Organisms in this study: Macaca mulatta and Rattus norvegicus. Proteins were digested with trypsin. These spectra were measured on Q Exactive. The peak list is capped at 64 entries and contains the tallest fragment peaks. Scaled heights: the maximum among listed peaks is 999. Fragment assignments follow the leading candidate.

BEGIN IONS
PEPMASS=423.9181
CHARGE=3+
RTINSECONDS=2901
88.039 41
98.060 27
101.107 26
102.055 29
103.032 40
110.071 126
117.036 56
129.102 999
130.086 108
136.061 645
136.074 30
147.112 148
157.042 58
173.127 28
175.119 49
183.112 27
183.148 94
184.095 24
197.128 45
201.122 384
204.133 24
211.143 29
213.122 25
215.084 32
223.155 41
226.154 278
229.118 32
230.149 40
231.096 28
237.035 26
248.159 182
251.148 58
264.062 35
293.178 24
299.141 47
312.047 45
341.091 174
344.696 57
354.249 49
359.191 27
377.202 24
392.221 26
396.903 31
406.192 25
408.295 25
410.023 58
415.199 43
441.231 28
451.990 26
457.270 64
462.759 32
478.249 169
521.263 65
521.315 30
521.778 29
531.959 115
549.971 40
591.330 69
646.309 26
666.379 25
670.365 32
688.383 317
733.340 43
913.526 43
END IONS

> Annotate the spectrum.
ion	m/z
y(1) +K	147.11
y(2) +T	248.16
y(3) +E	377.20
y(4) +T	478.25
y(5) +I	591.33
y(6) +P	688.38
y(6)^2+	344.70
y(8) +PK	913.53
y(8)^2+	457.27
y(9)^2+ +K	521.32
b(2) +DL	229.12
y(1)-H2O	129.10
y(1)-NH3	130.09
y(2)-H2O	230.15
y(3)-H2O	359.19
y(6)-H2O	670.37
a(1)	88.04
a(2)	201.12
int. KPK	354.25
int. PITE	441.23
int. PKPITE	666.38
imm(K)	101.11
imm(E)	102.06

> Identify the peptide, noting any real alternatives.
DLKPKPITETK 0.99

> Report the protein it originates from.
Microtubule-associated protein 4 (Map4, Q5M7W5, Rattus norvegicus), residues 744 to 754.

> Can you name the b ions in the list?
b2.

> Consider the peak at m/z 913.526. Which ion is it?
m/z 913.526: y(8), the last 8 residues (PKPITETK), charge 1+.